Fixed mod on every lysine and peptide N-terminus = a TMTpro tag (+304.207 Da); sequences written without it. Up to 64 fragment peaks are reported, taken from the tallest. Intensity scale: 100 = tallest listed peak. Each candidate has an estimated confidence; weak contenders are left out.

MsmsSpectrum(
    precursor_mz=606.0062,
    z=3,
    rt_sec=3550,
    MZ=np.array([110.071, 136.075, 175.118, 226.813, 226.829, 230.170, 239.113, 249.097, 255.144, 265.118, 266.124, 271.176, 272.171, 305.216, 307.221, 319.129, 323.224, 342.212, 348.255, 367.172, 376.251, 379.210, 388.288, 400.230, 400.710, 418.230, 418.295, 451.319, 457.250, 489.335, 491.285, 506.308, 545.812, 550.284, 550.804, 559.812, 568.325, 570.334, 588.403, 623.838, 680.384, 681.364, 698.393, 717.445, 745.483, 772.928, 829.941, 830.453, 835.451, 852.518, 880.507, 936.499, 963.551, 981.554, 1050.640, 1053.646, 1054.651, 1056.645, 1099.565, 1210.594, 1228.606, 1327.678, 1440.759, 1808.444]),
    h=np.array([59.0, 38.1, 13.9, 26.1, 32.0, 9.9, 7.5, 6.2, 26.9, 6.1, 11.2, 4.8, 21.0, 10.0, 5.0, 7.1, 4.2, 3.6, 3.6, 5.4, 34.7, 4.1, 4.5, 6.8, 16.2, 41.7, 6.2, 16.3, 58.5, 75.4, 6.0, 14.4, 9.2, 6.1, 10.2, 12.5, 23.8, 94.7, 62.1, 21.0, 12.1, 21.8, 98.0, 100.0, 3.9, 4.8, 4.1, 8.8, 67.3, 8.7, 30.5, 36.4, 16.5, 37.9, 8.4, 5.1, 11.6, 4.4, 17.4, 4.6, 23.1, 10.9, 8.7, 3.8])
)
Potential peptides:
- ALVEYTHQLGQPR - secure
Mods: only the fixed ones; Precursor mass error: +0.2 ppm; Backbone bonds with an ion: 12 of 12; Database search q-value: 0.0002; Precursor neutral mass: 1814.997 Da
Ions assigned: 175.118 is y1, 272.171 is y2, 400.230 is y3, 457.250 is y4, 570.334 is y5, 698.393 is y6, 835.451 is y7, 418.230 is y7^2, 936.499 is y8, 1099.565 is y9, 550.284 is y9^2, 1228.606 is y10, 1327.678 is y11, 1440.759 is y12, 376.251 is b1, 489.335 is b2, 588.403 is b3, 717.445 is b4, 880.507 is b5, 981.554 is b6, 559.812 is b7^2, 623.838 is b8^2, 680.384 is b9^2, 772.928 is b11^2, 255.144 is y2-NH3, 681.364 is y6-NH3, 1210.594 is y10-H2O, 963.551 is b6-H2O, 550.804 is b7-H2O^2, 348.255 is a1, 852.518 is a5, 239.113 is internal TH, 265.118 is internal YT, 266.124 is internal HQ, 367.172 is internal THQ, 379.210 is internal HQL, 110.071 is H immonium, 136.075 is Y immonium, 305.216 is tag ion

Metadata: Digestion of the proteins employed trypsin. The mass spectrometer used for acquisition was Orbitrap Fusion Lumos.